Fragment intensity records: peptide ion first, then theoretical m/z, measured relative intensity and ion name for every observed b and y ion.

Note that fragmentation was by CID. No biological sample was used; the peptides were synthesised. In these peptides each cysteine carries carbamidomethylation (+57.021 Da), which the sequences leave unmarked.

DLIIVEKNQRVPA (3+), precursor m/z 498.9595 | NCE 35
187.108, 30 "y2"
229.118, 193 "b2"
285.672, 3 "y5²⁺"
286.176, 9 "y3"
342.202, 194 "b3"
406.741, 21 "y7²⁺"
442.277, 19 "y4"
455.286, 83 "b4"
463.271, 23 "b8²⁺"
471.262, 83 "y8²⁺"
520.796, 384 "y9²⁺"
527.301, 10 "b9²⁺"
554.355, 20 "b5"
570.336, 5 "y5"
577.338, 735 "y10²⁺"
605.351, 13 "b10²⁺"
633.880, 999 "y11²⁺"
654.885, 84 "b11²⁺"
683.397, 8 "b6"
684.379, 16 "y6"
690.422, 1 "y12²⁺"
703.412, 3 "b12²⁺"
811.492, 7 "b7"
812.474, 3 "y7"
925.535, 1 "b8"
941.516, 1 "y8"
1040.585, 1 "y9"

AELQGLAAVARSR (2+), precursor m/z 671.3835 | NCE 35
201.087, 26 "b2"
262.151, 20 "y2"
314.171, 42 "b3"
330.201, 4 "y6²⁺"
365.720, 11 "y7²⁺"
418.252, 8 "y3"
422.262, 8 "y8²⁺"
442.230, 12 "b4"
450.772, 48 "y9²⁺"
489.289, 27 "y4"
499.251, 16 "b5"
514.802, 51 "y10²⁺"
571.344, 999 "y11²⁺"
584.328, 11 "b12²⁺"
588.358, 28 "y5"
612.335, 16 "b6"
635.865, 18 "y12²⁺"
659.395, 44 "y6"
683.372, 12 "b7"
730.432, 64 "y7"
754.409, 19 "b8"
843.516, 10 "y8"
853.478, 13 "b9"
900.537, 54 "y9"
924.515, 4 "b10"
1028.596, 12 "y10"
1080.616, 36 "b11"
1141.680, 2 "y11"
1167.648, 44 "b12"

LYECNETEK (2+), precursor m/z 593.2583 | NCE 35
253.626, 1 "y4²⁺"
276.155, 29 "y2"
277.155, 284 "b2"
310.648, 1 "y5²⁺"
377.203, 92 "y3"
390.663, 2 "y6²⁺"
406.197, 68 "b3"
455.185, 94 "y7²⁺"
506.246, 35 "y4"
536.716, 269 "y8²⁺"
566.228, 37 "b4"
620.289, 110 "y5"
680.271, 14 "b5"
780.319, 396 "y6"
809.313, 28 "b6"
909.362, 999 "y7"
910.361, 562 "b7"
1039.404, 29 "b8"
1072.425, 92 "y8"

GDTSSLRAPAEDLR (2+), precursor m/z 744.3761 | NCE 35
274.103, 1 "b3"
288.203, 673 "y2"
359.180, 1 "b7²⁺"
361.135, 1 "b4"
386.203, 3 "y7²⁺"
403.230, 31 "y3"
443.225, 1 "b9²⁺"
448.167, 2 "b5"
464.254, 5 "y8²⁺"
478.743, 1 "b10²⁺"
520.796, 5 "y9²⁺"
532.273, 6 "y4"
543.265, 5 "b11²⁺"
561.251, 5 "b6"
564.312, 5 "y10²⁺"
600.778, 5 "b12²⁺"
603.310, 3 "y5"
607.828, 7 "y11²⁺"
657.320, 7 "b13²⁺"
658.352, 992 "y12²⁺"
700.362, 68 "y6"
715.865, 4 "y13²⁺"
717.353, 43 "b7"
771.400, 73 "y7"
788.390, 26 "b8"
885.442, 3 "b9"
927.501, 6 "y8"
956.480, 10 "b10"
1040.585, 1 "y9"
1085.522, 57 "b11"
1127.617, 1 "y10"
1200.549, 999 "b12"
1214.649, 1 "y11"
1313.633, 24 "b13"
1315.696, 1 "y12"

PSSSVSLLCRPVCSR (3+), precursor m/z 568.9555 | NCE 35
175.119, 29 "y1"
185.092, 53 "b2"
261.129, 10 "y4²⁺"
262.151, 15 "y2"
272.124, 15 "b3"
309.655, 5 "y5²⁺"
359.156, 28 "b4"
387.706, 36 "y6²⁺"
422.182, 37 "y3"
458.225, 45 "b5"
467.721, 78 "y7²⁺"
521.250, 12 "y4"
524.263, 114 "y8²⁺"
544.282, 65 "b10²⁺"
545.257, 43 "b6"
580.805, 74 "y9²⁺"
618.303, 38 "y5"
624.321, 519 "y10²⁺"
642.342, 11 "b12²⁺"
658.341, 22 "b7"
673.855, 169 "y11²⁺"
717.371, 245 "y12²⁺"
722.358, 26 "b13²⁺"
760.887, 999 "y13²⁺"
765.874, 36 "b14²⁺"
771.425, 15 "b8"
774.404, 10 "y6"
804.403, 724 "y14²⁺"
931.455, 1 "b9"
934.435, 10 "y7"
1047.519, 1 "y8"
1087.556, 1 "b10"

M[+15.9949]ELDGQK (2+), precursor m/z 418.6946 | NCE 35
147.113, 135 "y1"
224.114, 7 "y4²⁺"
275.171, 34 "y2"
277.085, 365 "b2"
280.656, 32 "y5²⁺"
332.193, 595 "y3"
345.177, 37 "y6²⁺"
390.169, 324 "b3"
447.220, 566 "y4"
505.196, 341 "b4"
560.304, 999 "y5"
562.218, 46 "b5"
689.346, 168 "y6"
690.276, 132 "b6"

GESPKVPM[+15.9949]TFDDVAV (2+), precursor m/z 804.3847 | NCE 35
274.103, 4 "b3"
288.192, 6 "y3"
348.190, 2 "b7²⁺"
371.156, 3 "b4"
403.219, 7 "y4"
472.231, 9 "b9²⁺"
499.251, 31 "b5"
518.246, 16 "y5"
545.766, 12 "b10²⁺"
598.320, 298 "b6"
603.279, 27 "b11²⁺"
619.310, 7 "y11²⁺"
660.792, 70 "b12²⁺"
665.314, 36 "y6"
667.837, 116 "y12²⁺"
695.372, 44 "b7"
710.327, 803 "b13²⁺"
711.353, 134 "y13²⁺"
745.845, 999 "b14²⁺"
766.362, 57 "y7"
775.874, 165 "y14²⁺"
842.408, 56 "b8"
913.397, 12 "y8"
943.455, 29 "b9"
1010.450, 271 "y9"
1090.524, 63 "b10"
1109.518, 22 "y10"
1205.551, 26 "b11"
1237.613, 4 "y11"
1320.578, 37 "b12"
1334.666, 11 "y12"
1419.646, 38 "b13"
1421.698, 6 "y13"
1490.683, 4 "b14"
1550.741, 1 "y14"

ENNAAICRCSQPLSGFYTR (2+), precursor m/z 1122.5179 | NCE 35
358.136, 18 "b3"
429.173, 23 "b4"
439.230, 39 "y3"
500.210, 40 "b5"
534.777, 12 "y9²⁺"
545.232, 19 "b9²⁺"
578.293, 4 "y10²⁺"
586.298, 31 "y4"
588.748, 3 "b10²⁺"
613.294, 26 "b6"
643.320, 195 "y5"
658.309, 18 "y11²⁺"
730.352, 208 "y6"
736.359, 43 "y12²⁺"
773.325, 15 "b7"
801.362, 25 "b14²⁺"
816.375, 64 "y13²⁺"
829.872, 25 "b15²⁺"
843.436, 60 "y7"
872.917, 49 "y14²⁺"
903.406, 24 "b16²⁺"
908.435, 111 "y15²⁺"
929.426, 146 "b8"
940.489, 999 "y8"
943.954, 265 "y16²⁺"
984.938, 13 "b17²⁺"
1000.975, 76 "y17²⁺"
1035.462, 11 "b18²⁺"
1057.997, 973 "y18²⁺"
1068.547, 395 "y9"
1089.456, 144 "b9"
1155.579, 261 "y10"
1176.488, 115 "b10"
1304.547, 674 "b11"
1315.610, 461 "y11"
1401.600, 14 "b12"
1471.711, 21 "y12"
1514.684, 180 "b13"
1601.716, 125 "b14"
1631.742, 8 "y13"
1658.737, 70 "b15"
1744.826, 2 "y14"
1805.806, 89 "b16"
1815.863, 1 "y15"
1968.869, 20 "b17"

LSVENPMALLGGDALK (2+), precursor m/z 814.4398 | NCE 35
260.197, 5 "y2"
300.192, 9 "b3"
331.234, 23 "y3"
429.234, 55 "b4"
429.258, 55 "y9²⁺"
446.261, 15 "y4"
494.778, 1 "y10²⁺"
503.282, 61 "y5"
543.277, 142 "b5"
543.305, 142 "y11²⁺"
560.304, 443 "y6"
600.326, 30 "y12²⁺"
640.330, 41 "b6"
664.848, 15 "y13²⁺"
673.388, 332 "y7"
714.382, 136 "y14²⁺"
757.898, 46 "y15²⁺"
771.371, 30 "b7"
786.472, 251 "y8"
842.408, 47 "b8"
857.509, 144 "y9"
955.492, 84 "b9"
988.550, 70 "y10"
1068.576, 107 "b10"
1085.602, 999 "y11"
1125.597, 26 "b11"
1182.619, 11 "b12"
1199.645, 327 "y12"
1297.646, 25 "b13"
1328.688, 141 "y13"
1368.683, 17 "b14"
1427.756, 25 "y14"
1481.767, 34 "b15"
1514.788, 3 "y15"